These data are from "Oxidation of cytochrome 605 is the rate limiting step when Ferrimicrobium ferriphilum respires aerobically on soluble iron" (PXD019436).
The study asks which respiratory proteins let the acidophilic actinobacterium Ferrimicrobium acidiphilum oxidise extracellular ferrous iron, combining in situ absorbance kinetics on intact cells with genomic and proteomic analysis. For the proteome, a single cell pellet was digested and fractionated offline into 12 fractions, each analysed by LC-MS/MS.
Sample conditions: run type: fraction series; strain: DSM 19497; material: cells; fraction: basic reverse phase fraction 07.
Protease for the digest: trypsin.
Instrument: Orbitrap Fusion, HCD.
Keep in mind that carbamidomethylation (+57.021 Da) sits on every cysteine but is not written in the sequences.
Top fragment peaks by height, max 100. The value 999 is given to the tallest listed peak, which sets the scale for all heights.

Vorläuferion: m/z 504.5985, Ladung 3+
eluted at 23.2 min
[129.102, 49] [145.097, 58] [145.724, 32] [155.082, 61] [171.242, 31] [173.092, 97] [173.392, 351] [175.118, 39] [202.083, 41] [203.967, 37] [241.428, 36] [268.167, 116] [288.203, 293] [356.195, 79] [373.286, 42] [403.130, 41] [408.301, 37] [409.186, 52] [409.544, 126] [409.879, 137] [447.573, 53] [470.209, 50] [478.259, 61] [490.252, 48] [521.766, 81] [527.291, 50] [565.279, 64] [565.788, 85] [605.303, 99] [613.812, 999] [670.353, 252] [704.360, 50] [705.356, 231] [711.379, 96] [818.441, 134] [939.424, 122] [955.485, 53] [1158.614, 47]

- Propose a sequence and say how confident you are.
  ATLPSSHISQSDLR
Assignment confidence: confident, 99%

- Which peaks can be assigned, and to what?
  175.12 (y(1)), 288.20 (y(2)), 705.36 (y(6)), 818.44 (y(7)), 955.49 (y(8)), 478.26 (y(8)²⁺), 521.77 (y(9)²⁺), 565.28 (y(10)²⁺), 613.81 (y(11)²⁺), 409.54 (y(11)³⁺), 670.35 (y(12)²⁺), 173.09 (b(2)), 605.30 (y(11)-NH3²⁺), 155.08 (b(2)-H2O), 268.17 (b(3)-H2O), 145.10 (a(2)), 409.19 (int(PSSH)), 409.88 (y(11)³⁺+i)